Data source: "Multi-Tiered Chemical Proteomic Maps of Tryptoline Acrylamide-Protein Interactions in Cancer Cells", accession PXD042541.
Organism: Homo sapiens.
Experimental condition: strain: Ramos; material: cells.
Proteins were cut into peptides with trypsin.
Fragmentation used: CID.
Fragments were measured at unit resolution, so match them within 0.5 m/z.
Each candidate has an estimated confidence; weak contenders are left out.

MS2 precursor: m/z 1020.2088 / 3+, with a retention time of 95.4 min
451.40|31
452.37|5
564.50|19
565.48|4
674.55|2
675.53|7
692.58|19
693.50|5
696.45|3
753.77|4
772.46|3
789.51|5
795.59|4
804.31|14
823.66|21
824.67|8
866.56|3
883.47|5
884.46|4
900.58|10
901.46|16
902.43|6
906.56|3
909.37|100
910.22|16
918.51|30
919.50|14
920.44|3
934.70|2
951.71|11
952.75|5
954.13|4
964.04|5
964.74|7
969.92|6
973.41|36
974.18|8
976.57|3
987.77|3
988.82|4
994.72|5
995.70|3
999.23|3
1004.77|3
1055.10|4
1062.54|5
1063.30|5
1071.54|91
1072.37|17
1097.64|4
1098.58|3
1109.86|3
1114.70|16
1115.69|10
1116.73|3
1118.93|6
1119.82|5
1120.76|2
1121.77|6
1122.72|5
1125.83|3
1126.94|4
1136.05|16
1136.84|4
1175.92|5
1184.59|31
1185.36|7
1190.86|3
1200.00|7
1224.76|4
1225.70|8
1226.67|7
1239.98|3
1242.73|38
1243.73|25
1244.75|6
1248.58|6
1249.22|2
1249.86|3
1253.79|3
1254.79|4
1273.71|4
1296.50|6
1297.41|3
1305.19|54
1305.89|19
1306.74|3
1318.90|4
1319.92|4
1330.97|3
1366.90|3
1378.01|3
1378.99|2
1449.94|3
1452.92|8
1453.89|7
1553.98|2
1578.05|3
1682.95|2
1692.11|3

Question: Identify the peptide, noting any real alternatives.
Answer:
#1 NPSTNFQEPVQPLTQQQVAQMQLK(+304.21), probability 0.99

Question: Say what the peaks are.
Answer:
451.40: y1
452.37: y1 iso1
564.50: y2
565.48: y2 iso1
674.55: y3-H2O
675.53: y3-NH3
692.58: y3
693.50: y3 iso1
772.46: b7-NH3
789.51: b7
804.31: y11²⁺
823.66: y4
824.67: y4 iso1
901.46: b8-NH3
902.43: b8-NH3 iso1
909.37: y13²⁺
918.51: b8
919.50: b8 iso1
934.70: y5-NH3
951.71: y5
952.75: y5 iso1
973.41: y14²⁺
1071.54: y16²⁺
1097.64: b10-NH3
1098.58: b10-NH3 iso1
1114.70: b10
1115.69: b10 iso1
1121.77: y7
1122.72: y7 iso1
1136.05: y17²⁺
1225.70: b11-NH3
1226.67: b11-NH3 iso1
1242.73: b11
1243.73: b11 iso1
1249.86: y8
1378.01: y9
1378.99: y9 iso1
1452.92: b13
1453.89: b13 iso1
1553.98: b14

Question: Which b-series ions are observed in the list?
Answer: b7, b8, b10, b11, b13 and b14.

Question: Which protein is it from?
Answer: Spermidine synthase (SRM, P19623), residues 254 to 277.

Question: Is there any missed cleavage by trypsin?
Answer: Zero.